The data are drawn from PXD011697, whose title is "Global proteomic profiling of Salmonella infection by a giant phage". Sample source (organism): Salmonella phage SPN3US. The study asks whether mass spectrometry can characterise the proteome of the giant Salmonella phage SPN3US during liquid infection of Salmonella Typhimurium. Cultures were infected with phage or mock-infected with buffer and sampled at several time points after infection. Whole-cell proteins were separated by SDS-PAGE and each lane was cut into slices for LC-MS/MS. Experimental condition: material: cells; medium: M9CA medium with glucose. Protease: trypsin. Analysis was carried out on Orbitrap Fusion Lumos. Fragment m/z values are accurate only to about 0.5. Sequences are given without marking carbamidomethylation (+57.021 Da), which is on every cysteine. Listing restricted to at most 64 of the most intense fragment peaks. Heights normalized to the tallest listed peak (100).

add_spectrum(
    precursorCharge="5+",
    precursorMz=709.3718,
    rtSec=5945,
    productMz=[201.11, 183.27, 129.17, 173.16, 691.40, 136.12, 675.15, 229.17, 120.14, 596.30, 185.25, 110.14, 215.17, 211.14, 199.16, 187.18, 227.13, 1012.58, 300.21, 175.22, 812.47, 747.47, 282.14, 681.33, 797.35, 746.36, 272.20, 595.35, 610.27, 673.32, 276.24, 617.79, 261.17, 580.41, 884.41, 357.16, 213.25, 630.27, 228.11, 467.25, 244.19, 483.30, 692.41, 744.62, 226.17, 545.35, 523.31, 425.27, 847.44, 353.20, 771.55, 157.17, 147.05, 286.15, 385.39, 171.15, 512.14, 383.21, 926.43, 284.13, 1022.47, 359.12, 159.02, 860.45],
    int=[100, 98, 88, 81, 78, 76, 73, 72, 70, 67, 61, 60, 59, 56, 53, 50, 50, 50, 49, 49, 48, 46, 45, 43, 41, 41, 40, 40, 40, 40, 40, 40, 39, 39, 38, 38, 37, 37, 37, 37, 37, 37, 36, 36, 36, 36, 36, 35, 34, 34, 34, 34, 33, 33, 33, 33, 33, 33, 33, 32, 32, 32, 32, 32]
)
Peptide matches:
1) VTVLVGHDSNIASLLTALDFKPYQLHDQYER (90%)
Formula: C160H248N42O49 | Monoisotopic mass: 3541.8205 Da | Precursor error: +0.6 ppm | Bond coverage: 8 of 30 | Residues the ladder does not order: V1-T2, L4-N10, I11-L15, T16-L25, H26-D27, Y29-E30
What each peak is: immonium H at 110.14, immonium F at 120.14, immonium Y at 136.12, a2 at 173.16, y1 at 175.22, b2 at 201.11, a3 at 272.20, b3 at 300.21, y3 at 467.25, y4 at 595.35, y6 at 847.44, y16²⁺ at 1012.58, b10 at 1022.47